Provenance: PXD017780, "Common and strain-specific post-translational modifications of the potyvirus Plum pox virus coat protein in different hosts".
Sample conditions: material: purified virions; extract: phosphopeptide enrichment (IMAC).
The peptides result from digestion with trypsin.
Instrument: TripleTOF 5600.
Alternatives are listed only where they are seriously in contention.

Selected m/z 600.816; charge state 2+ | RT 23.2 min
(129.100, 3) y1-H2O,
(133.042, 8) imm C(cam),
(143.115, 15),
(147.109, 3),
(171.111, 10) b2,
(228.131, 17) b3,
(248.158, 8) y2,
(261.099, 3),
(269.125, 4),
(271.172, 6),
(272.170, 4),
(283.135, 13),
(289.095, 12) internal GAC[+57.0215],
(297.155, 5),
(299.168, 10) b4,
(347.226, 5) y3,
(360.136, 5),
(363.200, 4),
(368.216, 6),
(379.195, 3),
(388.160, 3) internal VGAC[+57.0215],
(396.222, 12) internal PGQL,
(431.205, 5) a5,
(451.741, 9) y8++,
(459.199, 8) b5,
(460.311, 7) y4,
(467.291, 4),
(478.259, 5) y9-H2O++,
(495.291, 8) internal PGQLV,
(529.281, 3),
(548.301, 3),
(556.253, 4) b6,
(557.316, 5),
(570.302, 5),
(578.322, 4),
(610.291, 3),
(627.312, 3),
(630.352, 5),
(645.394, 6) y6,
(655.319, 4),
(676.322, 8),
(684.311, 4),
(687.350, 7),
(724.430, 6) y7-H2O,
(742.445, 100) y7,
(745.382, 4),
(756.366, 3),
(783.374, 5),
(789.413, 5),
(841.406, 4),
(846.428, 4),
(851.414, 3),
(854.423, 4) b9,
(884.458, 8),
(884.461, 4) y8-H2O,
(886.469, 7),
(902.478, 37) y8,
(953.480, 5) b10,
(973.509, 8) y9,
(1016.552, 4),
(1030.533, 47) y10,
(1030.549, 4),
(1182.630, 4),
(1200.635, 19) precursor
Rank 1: AVGAC[+57.0215]PGQLVTK (prob. 99%)
Elemental formula: C51H89N15O16S; Bonds covered: 8 of 11; Order taken from the database: A1-V2, G7-Q8, T11-K12